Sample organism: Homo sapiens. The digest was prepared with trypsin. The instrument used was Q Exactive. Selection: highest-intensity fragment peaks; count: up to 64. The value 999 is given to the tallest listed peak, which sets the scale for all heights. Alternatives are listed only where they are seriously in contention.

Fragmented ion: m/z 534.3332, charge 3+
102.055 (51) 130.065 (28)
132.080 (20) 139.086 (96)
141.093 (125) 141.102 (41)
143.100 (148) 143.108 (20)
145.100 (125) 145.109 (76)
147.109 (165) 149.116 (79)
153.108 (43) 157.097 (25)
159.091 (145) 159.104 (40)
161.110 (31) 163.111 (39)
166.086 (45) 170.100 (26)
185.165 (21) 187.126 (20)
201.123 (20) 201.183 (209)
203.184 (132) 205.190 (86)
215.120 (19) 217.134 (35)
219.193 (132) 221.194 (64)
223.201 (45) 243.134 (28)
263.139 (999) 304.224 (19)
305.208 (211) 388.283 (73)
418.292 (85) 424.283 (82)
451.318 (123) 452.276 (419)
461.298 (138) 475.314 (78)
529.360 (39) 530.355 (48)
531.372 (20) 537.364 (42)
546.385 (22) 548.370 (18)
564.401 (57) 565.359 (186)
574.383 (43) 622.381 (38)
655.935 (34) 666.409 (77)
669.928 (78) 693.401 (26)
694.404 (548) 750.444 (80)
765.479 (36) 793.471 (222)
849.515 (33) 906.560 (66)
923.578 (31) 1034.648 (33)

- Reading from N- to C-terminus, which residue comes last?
  Residue: phenylalanine (F).

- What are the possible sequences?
  1) (itraq8)-FLEVIK(itraq8)PF	99%

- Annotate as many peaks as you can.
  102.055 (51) [imm(E)] 130.065 (28) [?]
132.080 (20) [?] 139.086 (96) [?]
141.093 (125) [?] 141.102 (41) [?]
143.100 (148) [?] 143.108 (20) [?]
145.100 (125) [?] 145.109 (76) [?]
147.109 (165) [?] 149.116 (79) [?]
153.108 (43) [?] 157.097 (25) [?]
159.091 (145) [?] 159.104 (40) [?]
161.110 (31) [?] 163.111 (39) [?]
166.086 (45) [y1] 170.100 (26) [?]
185.165 (21) [?] 187.126 (20) [?]
201.123 (20) [?] 201.183 (209) [?]
203.184 (132) [?] 205.190 (86) [?]
215.120 (19) [?] 217.134 (35) [?]
219.193 (132) [?] 221.194 (64) [?]
223.201 (45) [?] 243.134 (28) [int LE]
263.139 (999) [y2] 304.224 (19) [?]
305.208 (211) [intact tag] 388.283 (73) [?]
418.292 (85) [?] 424.283 (82) [a1]
451.318 (123) [?] 452.276 (419) [b1]
461.298 (138) [?] 475.314 (78) [?]
529.360 (39) [?] 530.355 (48) [int K(itraq8)P]
531.372 (20) [?] 537.364 (42) [a2]
546.385 (22) [int IK(itraq8)] 548.370 (18) [?]
564.401 (57) [?] 565.359 (186) [b2]
574.383 (43) [?] 622.381 (38) [?]
655.935 (34) [?] 666.409 (77) [a3]
669.928 (78) [b6++] 693.401 (26) [?]
694.404 (548) [b3] 750.444 (80) [?]
765.479 (36) [a4] 793.471 (222) [b4]
849.515 (33) [?] 906.560 (66) [b5]
923.578 (31) [?] 1034.648 (33) [?]

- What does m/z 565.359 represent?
  For m/z 565.359, the assignment is b2: the first 2 residues (FL), charge 1+.